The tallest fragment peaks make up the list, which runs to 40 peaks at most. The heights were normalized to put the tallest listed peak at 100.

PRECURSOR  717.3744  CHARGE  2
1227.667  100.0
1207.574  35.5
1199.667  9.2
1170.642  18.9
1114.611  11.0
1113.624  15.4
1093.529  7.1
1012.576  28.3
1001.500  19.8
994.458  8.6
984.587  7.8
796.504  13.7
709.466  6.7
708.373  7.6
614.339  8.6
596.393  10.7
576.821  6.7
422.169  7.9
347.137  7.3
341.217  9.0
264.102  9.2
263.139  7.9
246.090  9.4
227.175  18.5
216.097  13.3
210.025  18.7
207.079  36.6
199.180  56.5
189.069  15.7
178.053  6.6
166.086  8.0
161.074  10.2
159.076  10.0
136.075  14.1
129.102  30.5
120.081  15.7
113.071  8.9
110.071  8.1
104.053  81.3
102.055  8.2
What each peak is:
b12	1227.667
immonium M	104.053
a2	199.180
y2	207.079
y12	1207.574
b9	1012.576
b11	1170.642
b2	227.175
y2-H2O	189.069
b10	1113.624
b7	796.504
int TGG	216.097
b5	596.393
int TG	159.076
y3-H2O	246.090
a12	1199.667
y3	264.102
b3	341.217
y10	994.458
b12++	614.339
immonium E	102.055
y5	422.169
a9	984.587
parent-H2O++	708.373
int TGGM	347.137
y11	1093.529
b11-H2O++	576.821
b6	709.466
Match: LINVRLSSETGGMG [very high, 99%]
Monoisotopic mass: 1432.7344 Da | Explained intensity: 78% | Source protein: Poly(rC)-binding protein 2 (PCBP2, Q15366) | Position in protein: 350-363 | Observed mass: 1432.734 Da | Termini: one end was not made by the enzyme | Stretches of unproven order: S8-E9, M13-G14

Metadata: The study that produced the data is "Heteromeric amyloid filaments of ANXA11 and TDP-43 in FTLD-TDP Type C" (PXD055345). The sample analysed here came from Homo sapiens. Conditions of this sample: material: prefrontal cortex, sarkosyl-insoluble filament extract; clinical group: FTLD-TDP type C; extract: sarkosyl-insoluble, chymotrypsin digest; fraction: 1. Peptides were generated by digestion with chymotrypsin. Acquired on Q Exactive Plus with HCD.